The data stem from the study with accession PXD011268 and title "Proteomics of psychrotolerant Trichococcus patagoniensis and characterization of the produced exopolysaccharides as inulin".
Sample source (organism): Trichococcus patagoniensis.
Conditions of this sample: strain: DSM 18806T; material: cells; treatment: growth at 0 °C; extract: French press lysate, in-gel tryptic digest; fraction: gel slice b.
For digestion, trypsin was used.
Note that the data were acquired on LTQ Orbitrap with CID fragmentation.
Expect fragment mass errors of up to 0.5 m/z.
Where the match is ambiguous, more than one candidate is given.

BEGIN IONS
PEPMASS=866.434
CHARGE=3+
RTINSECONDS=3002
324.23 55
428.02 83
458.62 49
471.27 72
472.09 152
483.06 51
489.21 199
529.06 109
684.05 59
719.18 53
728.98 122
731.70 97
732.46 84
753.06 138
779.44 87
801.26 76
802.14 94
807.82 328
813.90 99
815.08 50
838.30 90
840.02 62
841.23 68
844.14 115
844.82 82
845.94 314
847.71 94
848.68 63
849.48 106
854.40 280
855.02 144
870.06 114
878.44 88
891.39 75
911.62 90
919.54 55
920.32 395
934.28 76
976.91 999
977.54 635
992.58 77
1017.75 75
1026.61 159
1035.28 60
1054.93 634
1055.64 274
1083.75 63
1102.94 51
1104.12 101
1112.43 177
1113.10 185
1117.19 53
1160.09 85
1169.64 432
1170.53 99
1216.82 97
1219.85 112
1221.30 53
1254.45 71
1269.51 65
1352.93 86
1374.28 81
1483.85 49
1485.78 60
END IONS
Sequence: TGTNDGVLTFEISEEIIKQEMDK
Certainty: very strong, 99%
Chemical formula: C111H181N27O42S | Calculated monoisotopic mass: 2596.2578 Da | Matched intensity: 47% | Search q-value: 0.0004 | Taxon: Trichococcus patagoniensis
Interpreted peaks: b5-H2O at 471.27; b5-NH3 at 472.09; b5 at 489.21; b6-NH3 at 529.06; y12²⁺ at 731.70; y21³⁺ at 813.90; b16-H2O²⁺ at 844.82; b16²⁺ at 854.40; y14²⁺ at 870.06; y7 at 891.39; y15-H2O²⁺ at 911.62; y15²⁺ at 920.32; y16²⁺ at 976.91; y17-H2O²⁺ at 1017.75; y17²⁺ at 1026.61; y18²⁺ at 1054.93; b20²⁺ at 1102.94; y19²⁺ at 1112.43; y20²⁺ at 1169.64